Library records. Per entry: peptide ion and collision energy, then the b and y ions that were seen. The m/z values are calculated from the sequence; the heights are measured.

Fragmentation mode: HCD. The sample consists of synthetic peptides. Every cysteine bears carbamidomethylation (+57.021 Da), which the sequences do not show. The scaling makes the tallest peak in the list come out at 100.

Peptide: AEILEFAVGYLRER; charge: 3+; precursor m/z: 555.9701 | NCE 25
- 175.119	1 <y1>
- 201.087	40 <b2>
- 314.171	18 <b3>
- 397.219	2 <y6^2>
- 427.255	3 <b4>
- 446.754	2 <y7^2>
- 482.272	8 <y8^2>
- 555.806	37 <y9^2>
- 556.298	23 <b5>
- 620.328	72 <y10^2>
- 676.870	100 <y11^2>
- 733.412	90 <y12^2>
- 797.933	5 <y13^2>

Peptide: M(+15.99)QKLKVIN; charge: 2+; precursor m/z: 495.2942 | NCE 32
- 133.061	100 <y1>
- 246.145	50 <y2>
- 276.101	32 <b2>
- 372.725	35 <b6^2>
- 404.196	13 <b3>
- 429.267	45 <b7^2>
- 473.308	21 <y4>
- 517.280	38 <b4>
- 586.392	39 <y5>
- 645.375	32 <b5>
- 714.487	52 <y6>
- 744.444	64 <b6>
- 857.528	19 <b7>

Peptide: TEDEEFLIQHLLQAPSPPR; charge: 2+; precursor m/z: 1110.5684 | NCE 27
- 175.119	5 <y1>
- 272.172	3 <y2>
- 346.124	5 <b3>
- 369.224	38 <y3>
- 456.257	3 <y4>
- 475.167	5 <b4>
- 553.309	84 <y5>
- 604.210	18 <b5>
- 624.346	72 <y6>
- 678.891	7 <y12^2>
- 735.433	9 <y13^2>
- 751.278	28 <b6>
- 752.405	40 <y7>
- 808.967	26 <y14^2>
- 864.362	38 <b7>
- 865.489	62 <y8>
- 873.489	11 <y15^2>
- 938.010	26 <y16^2>
- 977.446	21 <b8>
- 978.573	47 <y9>
- 995.523	19 <y17^2>
- 1105.505	13 <b9>
- 1115.632	85 <y10>
- 1242.564	19 <b10>
- 1243.691	100 <y11>
- 1355.648	29 <b11>
- 1356.775	52 <y12>
- 1468.732	19 <b12>
- 1596.790	31 <b13>
- 1616.927	6 <y14>
- 1667.828	34 <b14>
- 1851.912	8 <b16>

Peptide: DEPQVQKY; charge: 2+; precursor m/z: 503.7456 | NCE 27
- 182.081	5 <y1>
- 245.077	17 <b2>
- 310.176	7 <y2>
- 381.711	100 <y6^2>
- 438.235	3 <y3>
- 470.188	2 <b4>
- 537.303	6 <y4>
- 569.257	2 <b5>
- 665.362	3 <y5>
- 762.414	34 <y6>

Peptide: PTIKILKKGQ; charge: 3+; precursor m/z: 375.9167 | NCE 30
- 147.076	19 <y1>
- 199.108	39 <b2>
- 204.098	11 <y2>
- 220.647	4 <b4^2>
- 277.189	9 <b5^2>
- 287.190	18 <y5^2>
- 312.192	15 <b3>
- 332.193	70 <y3>
- 343.732	5 <y6^2>
- 407.779	98 <y7^2>
- 440.287	19 <b4>
- 460.288	77 <y4>
- 464.321	35 <y8^2>
- 514.845	100 <y9^2>
- 553.371	13 <b5>
- 573.372	84 <y5>
- 686.456	70 <y6>
- 814.551	46 <y7>

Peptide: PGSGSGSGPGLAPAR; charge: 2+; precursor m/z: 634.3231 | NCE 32
- 155.081	66 <b2>
- 175.119	29 <y1>
- 242.114	46 <b3>
- 246.156	5 <y2>
- 299.135	27 <b4>
- 341.206	4 <y7^2>
- 343.209	98 <y3>
- 386.167	25 <b5>
- 414.246	87 <y4>
- 443.188	7 <b6>
- 485.259	3 <y11^2>
- 513.770	5 <y12^2>
- 527.330	11 <y5>
- 557.286	7 <y13^2>
- 584.352	10 <y6>
- 585.797	9 <y14^2>
- 587.242	7 <b8>
- 681.404	85 <y7>
- 738.426	100 <y8>
- 741.316	7 <b10>
- 825.458	57 <y9>
- 854.400	16 <b11>
- 882.479	90 <y10>
- 925.437	20 <b12>
- 969.511	51 <y11>
- 1026.533	54 <y12>
- 1093.527	4 <b14>
- 1113.565	61 <y13>
- 1170.586	89 <y14>